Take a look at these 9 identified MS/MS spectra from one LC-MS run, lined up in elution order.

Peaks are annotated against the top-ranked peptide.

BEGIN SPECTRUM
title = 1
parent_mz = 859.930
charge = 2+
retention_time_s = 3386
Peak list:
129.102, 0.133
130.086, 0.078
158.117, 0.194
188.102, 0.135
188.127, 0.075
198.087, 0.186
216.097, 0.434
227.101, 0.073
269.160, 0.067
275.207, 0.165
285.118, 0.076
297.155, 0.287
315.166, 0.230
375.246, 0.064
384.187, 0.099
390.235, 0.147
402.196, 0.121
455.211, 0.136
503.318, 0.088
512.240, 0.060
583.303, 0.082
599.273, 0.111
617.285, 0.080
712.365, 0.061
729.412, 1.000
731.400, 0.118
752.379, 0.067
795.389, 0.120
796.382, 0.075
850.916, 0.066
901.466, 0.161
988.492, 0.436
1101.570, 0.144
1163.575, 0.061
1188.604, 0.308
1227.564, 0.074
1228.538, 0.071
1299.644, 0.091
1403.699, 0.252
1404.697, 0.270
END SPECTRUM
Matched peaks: y2 +KK (275.21), y3 +D (390.24), y4 +I (503.32), y6 +PE (729.41), y8 +GD (901.47), y9 +S (988.49), y10 +I (1101.57), y11 +S (1188.60), y13 +SQ (1403.70), b2 +NT (216.10), b3 +V (315.17), b4 +S (402.20), b6 +QS (617.29), y1-H2O (129.10), y1-NH3 (130.09), y12-NH3 (1299.64), b2-H2O (198.09), b3-H2O (297.16), b4-H2O (384.19), b5-H2O (512.24), b6-H2O (599.27), b7-H2O (712.37), a2 (188.10), precursor-NH3 2+ (850.92), int(PE) (227.10), int(DPEI) (455.21), int(PEIDK) (583.30), y13 iso1 (1404.70)
Ranking:
* NTVSQSISGDPEIDKK as its M+1 isotope, high

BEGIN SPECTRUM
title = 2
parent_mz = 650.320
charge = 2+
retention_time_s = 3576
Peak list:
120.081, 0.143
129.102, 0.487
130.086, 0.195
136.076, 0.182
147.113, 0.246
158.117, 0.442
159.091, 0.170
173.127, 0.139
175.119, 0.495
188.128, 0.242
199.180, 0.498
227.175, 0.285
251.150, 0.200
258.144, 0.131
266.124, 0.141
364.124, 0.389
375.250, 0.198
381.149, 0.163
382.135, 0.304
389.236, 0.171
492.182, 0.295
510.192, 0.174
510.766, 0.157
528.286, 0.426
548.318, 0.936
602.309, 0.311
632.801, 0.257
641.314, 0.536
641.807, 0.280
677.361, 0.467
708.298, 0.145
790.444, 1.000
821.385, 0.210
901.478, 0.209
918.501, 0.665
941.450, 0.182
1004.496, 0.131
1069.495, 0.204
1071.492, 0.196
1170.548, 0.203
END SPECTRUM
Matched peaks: y1 +R (175.12), y4 +PIY (548.32), y5 +E (677.36), y6 +L (790.44), y7 +Q (918.50), y8 2+ +H (528.29), b3 +EDH (382.14), b4 +Q (510.19), y7-NH3 (901.48), b3-H2O (364.12), b4-H2O (492.18), precursor-H2O 2+ (641.31), precursor-NH3 2+ (641.81), int(HQ) (266.12), int(DHQ) (381.15), imm(Y) (136.08)
Ranking:
* EDHQLEPIYR, very high

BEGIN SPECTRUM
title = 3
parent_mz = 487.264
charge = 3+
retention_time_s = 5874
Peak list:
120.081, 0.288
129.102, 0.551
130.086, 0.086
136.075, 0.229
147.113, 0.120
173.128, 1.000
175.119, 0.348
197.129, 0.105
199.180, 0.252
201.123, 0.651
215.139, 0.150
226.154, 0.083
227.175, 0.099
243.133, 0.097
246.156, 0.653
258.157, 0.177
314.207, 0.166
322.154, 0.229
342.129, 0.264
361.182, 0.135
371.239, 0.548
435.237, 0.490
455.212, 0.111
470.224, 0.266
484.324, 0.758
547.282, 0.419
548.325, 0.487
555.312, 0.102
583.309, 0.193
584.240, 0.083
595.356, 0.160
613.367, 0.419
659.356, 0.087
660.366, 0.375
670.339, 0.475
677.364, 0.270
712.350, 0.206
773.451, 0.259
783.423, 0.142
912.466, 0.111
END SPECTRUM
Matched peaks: y1 +R (175.12), y2 +M[+15.9949] (322.15), y3 +L (435.24), y4 +L (548.33), y5 +E (677.36), b2 +TV (201.12), b5 +KPE (555.31), b6 +D (670.34), b7 +L (783.42), b8 +E (912.47), y2-CH4SO (258.16), y3-CH4SO (371.24), y4-CH4SO (484.32), y5-CH4SO (613.37), y5-H2O (659.36), a2 (173.13), int(PED) (342.13), int(PEDL) (455.21), int(KPED) (470.22)
Ranking:
* TVKPEDLELLM[+15.9949]R, very high

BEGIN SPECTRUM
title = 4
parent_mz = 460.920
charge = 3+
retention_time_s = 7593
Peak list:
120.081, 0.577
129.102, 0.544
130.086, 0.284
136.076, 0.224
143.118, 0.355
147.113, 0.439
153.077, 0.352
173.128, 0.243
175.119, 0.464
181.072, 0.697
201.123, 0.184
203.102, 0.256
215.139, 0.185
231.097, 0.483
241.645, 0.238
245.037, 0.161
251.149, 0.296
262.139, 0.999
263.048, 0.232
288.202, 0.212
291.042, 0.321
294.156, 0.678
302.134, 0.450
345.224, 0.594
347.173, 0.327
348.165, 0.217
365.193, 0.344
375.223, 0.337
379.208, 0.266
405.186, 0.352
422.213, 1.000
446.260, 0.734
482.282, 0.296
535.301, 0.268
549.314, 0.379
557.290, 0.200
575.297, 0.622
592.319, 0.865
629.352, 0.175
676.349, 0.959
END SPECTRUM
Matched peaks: y1 +K (147.11), y2 +D (262.14), y3 +I (375.22), y4 +A (446.26), y5 +E (575.30), y6 +T (676.35), b1 +[+43.0058]-H (181.07), b2 +L (294.16), b3 +A (365.19), b4 +G (422.21), b5 +L (535.30), b6 +G (592.32), y1-H2O (129.10), y1-NH3 (130.09), y5-H2O (557.29), a1 (153.08), int(TE-CO) (203.10), int(LT) (215.14), int(TE) (231.10), int(TEA) (302.13)
Ranking:
* [+43.0058]-HLAGLGLTEAIDK, very high

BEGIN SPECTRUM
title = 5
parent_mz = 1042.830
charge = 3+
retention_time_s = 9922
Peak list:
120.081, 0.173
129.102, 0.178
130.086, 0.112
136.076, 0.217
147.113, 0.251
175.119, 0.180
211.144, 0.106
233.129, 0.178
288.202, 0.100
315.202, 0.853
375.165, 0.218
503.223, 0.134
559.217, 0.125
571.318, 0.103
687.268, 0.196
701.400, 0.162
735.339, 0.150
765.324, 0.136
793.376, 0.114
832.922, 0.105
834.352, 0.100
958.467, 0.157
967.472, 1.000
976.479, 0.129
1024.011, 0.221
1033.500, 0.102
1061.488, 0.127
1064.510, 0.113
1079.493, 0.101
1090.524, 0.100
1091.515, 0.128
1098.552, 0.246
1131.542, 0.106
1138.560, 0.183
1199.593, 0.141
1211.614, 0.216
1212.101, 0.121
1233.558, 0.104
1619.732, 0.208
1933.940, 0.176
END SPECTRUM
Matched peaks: y1 +K (147.11), y3 +PA (315.20), y6 +SWL (701.40), y11 (1098.55), y12 +T (1199.59), y17 2+ (832.92), y20 +PGD (1933.94), y20 2+ (967.47), y21 2+ +I (1024.01), y24 2+ +FDI (1211.61), b10 (1079.49), b22 2+ (1091.52), y1-H2O (129.10), y1-NH3 (130.09), y20-H2O 2+ (958.47), b6-NH3 (559.22), b7-NH3 (687.27), b8-NH3 (834.35), int(IP) (211.14), int(PYN) (375.17), int(PYNQ) (503.22), int(PYNQFD) (765.32), imm(F) (120.08), imm(Y) (136.08)
Ranking:
* GGSPYNQFDIIPGDTLGGHTGPAGDSWLPAK as its M+1 isotope, high

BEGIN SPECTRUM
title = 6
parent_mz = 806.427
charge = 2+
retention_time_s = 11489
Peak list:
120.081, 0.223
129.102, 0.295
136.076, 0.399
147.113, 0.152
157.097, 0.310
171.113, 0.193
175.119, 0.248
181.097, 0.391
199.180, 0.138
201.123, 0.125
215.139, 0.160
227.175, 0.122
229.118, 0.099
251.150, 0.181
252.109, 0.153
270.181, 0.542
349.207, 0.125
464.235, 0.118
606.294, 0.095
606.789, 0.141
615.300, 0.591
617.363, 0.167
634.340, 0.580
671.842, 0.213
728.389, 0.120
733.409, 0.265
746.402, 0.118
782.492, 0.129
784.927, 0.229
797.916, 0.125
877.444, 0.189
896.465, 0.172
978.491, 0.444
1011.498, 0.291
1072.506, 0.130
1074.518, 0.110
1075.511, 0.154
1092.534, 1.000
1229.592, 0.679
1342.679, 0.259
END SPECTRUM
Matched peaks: y1 +R (175.12), y5 (617.36), y6 +E (746.40), y7 +M (877.44), y8 +T (978.49), y9 +N (1092.53), y10 +H (1229.59), y10 2+ (615.30), y11 +L (1342.68), y11 2+ (671.84), y12 2+ +I (728.39), b1 +[+43.0058]-I (157.10), b2 +I (270.18), y9-H2O (1074.52), y9-NH3 (1075.51), y10-H2O 2+ (606.29), y10-NH3 2+ (606.79), a1 (129.10), precursor-NH3 2+ (797.92), int(IL-CO) (199.18), int(SL) (201.12), int(IL) (227.18), int(LH) (251.15), int(HN) (252.11)
Ranking:
* [+43.0058]-IILHNTMESLLER, very high

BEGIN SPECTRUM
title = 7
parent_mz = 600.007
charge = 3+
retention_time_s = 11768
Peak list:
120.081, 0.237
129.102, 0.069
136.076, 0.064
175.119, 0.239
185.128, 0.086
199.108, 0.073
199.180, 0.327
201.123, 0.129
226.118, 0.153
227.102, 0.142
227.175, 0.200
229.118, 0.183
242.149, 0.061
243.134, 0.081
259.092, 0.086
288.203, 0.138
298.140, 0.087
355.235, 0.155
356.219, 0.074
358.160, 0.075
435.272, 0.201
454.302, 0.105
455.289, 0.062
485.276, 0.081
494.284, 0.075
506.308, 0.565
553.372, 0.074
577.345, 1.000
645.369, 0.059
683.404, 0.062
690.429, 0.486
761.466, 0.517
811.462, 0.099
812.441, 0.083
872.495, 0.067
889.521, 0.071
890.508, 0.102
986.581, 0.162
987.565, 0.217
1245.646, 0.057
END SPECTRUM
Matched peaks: y1 +R (175.12), y2 +L (288.20), y3 +F (435.27), y4 +A (506.31), y5 +A (577.35), y6 +L (690.43), y7 +A (761.47), y8 +Q[+0.9840] (890.51), y9 +P (987.57), y9 2+ (494.28), y11 +EE (1245.65), b2 +LL (227.18), b3 +Q (355.24), b4 +V (454.30), b5 +V (553.37), b7 +EE (811.46), a2 (199.18), int(AL) (185.13), int(EP-CO) (199.11), int(VE-CO) (201.12), int(EP) (227.10), int(VE) (229.12), int(LQ) (242.15), int(EE) (259.09), int(PQ[+0.9840]A) (298.14), int(VEE) (358.16), imm(F) (120.08)
Ranking:
* LLQVVEEPQ[+0.9840]ALAAFLR, very high

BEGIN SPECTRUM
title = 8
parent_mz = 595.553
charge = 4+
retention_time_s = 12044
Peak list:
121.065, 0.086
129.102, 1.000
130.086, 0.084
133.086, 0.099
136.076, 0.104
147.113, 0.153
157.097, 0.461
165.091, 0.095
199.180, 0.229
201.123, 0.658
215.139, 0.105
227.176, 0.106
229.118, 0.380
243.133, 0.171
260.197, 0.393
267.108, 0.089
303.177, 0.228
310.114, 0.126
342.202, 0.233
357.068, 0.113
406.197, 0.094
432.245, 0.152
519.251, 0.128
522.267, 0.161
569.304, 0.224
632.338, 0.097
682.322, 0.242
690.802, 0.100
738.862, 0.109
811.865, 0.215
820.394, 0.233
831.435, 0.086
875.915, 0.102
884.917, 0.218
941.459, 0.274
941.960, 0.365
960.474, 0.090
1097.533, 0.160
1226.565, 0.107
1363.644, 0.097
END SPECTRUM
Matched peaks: y1 +K (147.11), y2 +I (260.20), y4 +GD (432.25), y5 +H (569.30), y7 +YV (831.44), y8 +E (960.47), y9 +H (1097.53), y11 +HE (1363.64), y11 2+ (682.32), y12 2+ +I (738.86), y13 2+ +Y (820.39), y14 2+ +E (884.92), y15 2+ +L (941.46), b1 +[+43.0058]-I (157.10), y1-NH3 (130.09), y14-H2O 2+ (875.92), a1 (129.10), int(IL-CO) (199.18), int(LD-CO) (201.12), int(LE-CO) (215.14), int(IL) (227.18), int(LD) (229.12), int(LE) (243.13), int(HE) (267.11), int(HGD) (310.11), int(LDI) (342.20), int(LEY) (406.20), imm(Y) (136.08), y15 2+ iso1 (941.96)
Ranking:
* [+43.0058]-ILDILEYIHEHEYVHGDIK, very high

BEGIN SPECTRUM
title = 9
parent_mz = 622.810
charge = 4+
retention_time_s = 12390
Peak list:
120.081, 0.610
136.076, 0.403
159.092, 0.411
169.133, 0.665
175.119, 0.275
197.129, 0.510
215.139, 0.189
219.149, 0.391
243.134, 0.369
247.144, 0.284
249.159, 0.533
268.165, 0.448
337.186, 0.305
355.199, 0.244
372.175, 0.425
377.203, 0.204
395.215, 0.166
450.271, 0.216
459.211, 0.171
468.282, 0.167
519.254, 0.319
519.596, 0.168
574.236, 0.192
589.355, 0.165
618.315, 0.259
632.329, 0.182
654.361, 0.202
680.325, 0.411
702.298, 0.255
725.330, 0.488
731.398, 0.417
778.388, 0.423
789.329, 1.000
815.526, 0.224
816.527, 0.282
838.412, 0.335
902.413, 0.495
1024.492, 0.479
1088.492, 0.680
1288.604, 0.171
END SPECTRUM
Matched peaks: y1 +R (175.12), y3 +M[+15.9949]H (459.21), y4 +D (574.24), y5 +Q (702.30), y6 +S (789.33), y7 +L (902.41), y8 +W (1088.49), y10 +SI (1288.60), y11 2+ +A (680.33), y13 2+ +PV (778.39), y13 3+ (519.25), b2 +VF (247.14), b5 +LEE (618.32), b6 +L (731.40), y3-CH4SO (395.22), y6-CH4SO (725.33), y7-CH4SO (838.41), y8-CH4SO (1024.49), a2 (219.15), int(PV-CO) (169.13), int(PV) (197.13), int(LE-CO) (215.14), int(LE) (243.13), int(APV) (268.17), int(PVAS) (355.20), int(LEE) (372.18), int(PVASI) (468.28), int(PVASIW) (654.36), imm(F) (120.08), imm(W) (159.09)
Ranking:
* VFLEELMAPVASIWLSQDM[+15.9949]HR, very high

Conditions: The sample analysed here came from Homo sapiens. Enzymatic digestion was performed using trypsin. Which fragmentation method? HCD.